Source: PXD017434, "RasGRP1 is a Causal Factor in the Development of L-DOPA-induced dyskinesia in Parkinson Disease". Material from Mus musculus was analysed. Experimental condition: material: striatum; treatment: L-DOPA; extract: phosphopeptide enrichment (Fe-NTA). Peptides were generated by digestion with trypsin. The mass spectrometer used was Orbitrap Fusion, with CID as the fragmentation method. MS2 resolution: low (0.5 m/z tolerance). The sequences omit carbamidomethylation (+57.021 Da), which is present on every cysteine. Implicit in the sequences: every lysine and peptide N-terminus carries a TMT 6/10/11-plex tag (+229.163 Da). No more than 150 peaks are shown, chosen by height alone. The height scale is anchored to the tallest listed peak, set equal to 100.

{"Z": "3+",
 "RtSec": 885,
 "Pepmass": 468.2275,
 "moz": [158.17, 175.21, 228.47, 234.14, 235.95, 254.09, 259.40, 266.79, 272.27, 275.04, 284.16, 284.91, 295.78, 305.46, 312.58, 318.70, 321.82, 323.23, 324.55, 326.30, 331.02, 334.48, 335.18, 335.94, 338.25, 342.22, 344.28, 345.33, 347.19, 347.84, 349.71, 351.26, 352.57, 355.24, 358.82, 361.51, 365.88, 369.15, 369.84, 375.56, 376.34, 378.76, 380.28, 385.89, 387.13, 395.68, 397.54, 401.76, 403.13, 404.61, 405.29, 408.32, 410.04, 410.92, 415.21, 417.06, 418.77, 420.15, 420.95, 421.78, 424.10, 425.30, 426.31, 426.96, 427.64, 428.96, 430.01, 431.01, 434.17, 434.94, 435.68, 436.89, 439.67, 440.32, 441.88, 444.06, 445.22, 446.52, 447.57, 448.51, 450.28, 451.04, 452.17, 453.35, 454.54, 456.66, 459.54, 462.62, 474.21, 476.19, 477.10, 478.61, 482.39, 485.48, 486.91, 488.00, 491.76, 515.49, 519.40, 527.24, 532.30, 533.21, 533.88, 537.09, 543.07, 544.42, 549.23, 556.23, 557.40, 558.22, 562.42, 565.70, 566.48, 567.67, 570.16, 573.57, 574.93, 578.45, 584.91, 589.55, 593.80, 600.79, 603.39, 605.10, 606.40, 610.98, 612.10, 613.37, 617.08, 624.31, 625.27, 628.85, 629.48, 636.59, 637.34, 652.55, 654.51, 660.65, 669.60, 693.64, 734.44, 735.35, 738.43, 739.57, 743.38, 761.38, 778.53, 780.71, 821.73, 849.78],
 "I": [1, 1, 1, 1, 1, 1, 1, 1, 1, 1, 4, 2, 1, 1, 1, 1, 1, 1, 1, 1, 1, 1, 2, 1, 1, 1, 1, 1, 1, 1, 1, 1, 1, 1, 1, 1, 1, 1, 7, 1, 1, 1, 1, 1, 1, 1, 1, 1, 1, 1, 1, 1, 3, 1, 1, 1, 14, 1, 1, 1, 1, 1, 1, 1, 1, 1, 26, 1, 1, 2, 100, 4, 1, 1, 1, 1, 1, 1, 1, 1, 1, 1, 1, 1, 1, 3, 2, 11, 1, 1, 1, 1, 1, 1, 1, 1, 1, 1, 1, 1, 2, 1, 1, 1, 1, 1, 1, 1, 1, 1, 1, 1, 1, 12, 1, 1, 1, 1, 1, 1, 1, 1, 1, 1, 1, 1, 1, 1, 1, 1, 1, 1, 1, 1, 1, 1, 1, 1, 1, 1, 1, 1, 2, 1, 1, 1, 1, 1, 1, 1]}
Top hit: TSNHS[Phospho]PPTPR
ID confidence: probable, 90%
PTMs: phosphorylation on S5
Monoisotopic mass: 1401.6605 Da
Precursor error: +0.1 ppm
Share of listed intensity explained: 58%
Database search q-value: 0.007
Protein match: Regulating synaptic membrane exocytosis protein 2 (Rims2, Q9EQZ7)
Position in protein: 468-477
Protein's organism: Mus musculus
Observed mass: 1401.661 Da
Residues whose order the peaks leave open: T1-N3, H4-S5, P6-R10
Peak identities:
  284.16 y5^2
  369.84 b5-H3PO4^2
  410.04 b5-H2O^2
  435.68 p-H3PO4^3
  462.62 p-H2O^3
  532.30 b3
  533.21 b3 iso1
  567.67 y5